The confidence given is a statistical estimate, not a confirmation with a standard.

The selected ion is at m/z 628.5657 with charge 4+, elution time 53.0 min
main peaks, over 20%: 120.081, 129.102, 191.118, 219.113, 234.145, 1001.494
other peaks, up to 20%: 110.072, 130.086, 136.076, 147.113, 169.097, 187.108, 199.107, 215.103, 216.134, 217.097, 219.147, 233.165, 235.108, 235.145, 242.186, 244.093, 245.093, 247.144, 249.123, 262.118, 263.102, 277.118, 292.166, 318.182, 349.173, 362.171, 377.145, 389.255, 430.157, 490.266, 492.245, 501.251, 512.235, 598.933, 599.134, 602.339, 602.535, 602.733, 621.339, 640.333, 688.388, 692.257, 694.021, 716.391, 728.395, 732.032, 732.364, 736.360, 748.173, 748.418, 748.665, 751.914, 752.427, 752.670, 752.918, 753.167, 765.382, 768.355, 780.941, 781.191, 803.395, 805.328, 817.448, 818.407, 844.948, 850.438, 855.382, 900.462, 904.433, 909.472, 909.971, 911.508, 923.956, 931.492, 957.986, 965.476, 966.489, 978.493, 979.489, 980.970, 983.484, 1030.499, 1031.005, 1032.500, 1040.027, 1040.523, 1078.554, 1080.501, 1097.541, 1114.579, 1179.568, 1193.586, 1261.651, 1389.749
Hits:
1) AFVDFNEGEIKFIPTYKYDSK, probability 99%
Mods: none | Formula: C119H171N25O35 | Theoretical neutral mass: 2510.2369 Da | Intensity explained: 73% | Cleavages seen: 18 of 20 | Species: Homo sapiens | Residues whose order the peaks leave open: A1-F2, G8-E9
Peak identities: Imm-F = 120.081; y1-H2O+ = 129.102; y1-NH3+ = 130.086; Imm-Y = 136.076; y1+ = 147.113; internal VD-CO = 187.108; a2+ = 191.118; internal PT = 199.107; internal VD = 215.103; y2-H2O+ = 216.134; b2+ = 219.113; y2+ = 234.145; internal DF-CO = 235.108; internal IK = 242.186; internal NE = 244.093; internal FV = 247.144; internal FN = 262.118; internal DF = 263.102; internal YK = 292.166; b3+ = 318.182; y3+ = 349.173; internal FVD = 362.171; internal DFN = 377.145; internal IKF = 389.255; internal NEGE = 430.157; internal PTYK = 490.266; y8-H2O++ = 492.245; y8++ = 501.251; y4+ = 512.235; y5+ = 640.333; y18+++ = 732.032; y18+++ 13C = 732.364; y12++ = 751.914; internal PTYKYD = 768.355; y6+ = 803.395; y14++ = 844.948; y15-H2O++ = 900.462; y7+ = 904.433; y15++ = 909.472; y15++ 13C = 909.971; y16-NH3++ = 957.986; y16++ = 966.489; y8-H2O+ = 983.484; y8+ = 1001.494; y17++ = 1040.027; y17++ 13C = 1040.523; y18++ = 1097.541; y9+ = 1114.579; y10+ = 1261.651; y11+ = 1389.749

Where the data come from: Sample organism: Homo sapiens. Proteins were proteolysed with trypsin. Peptide fragmentation: HCD.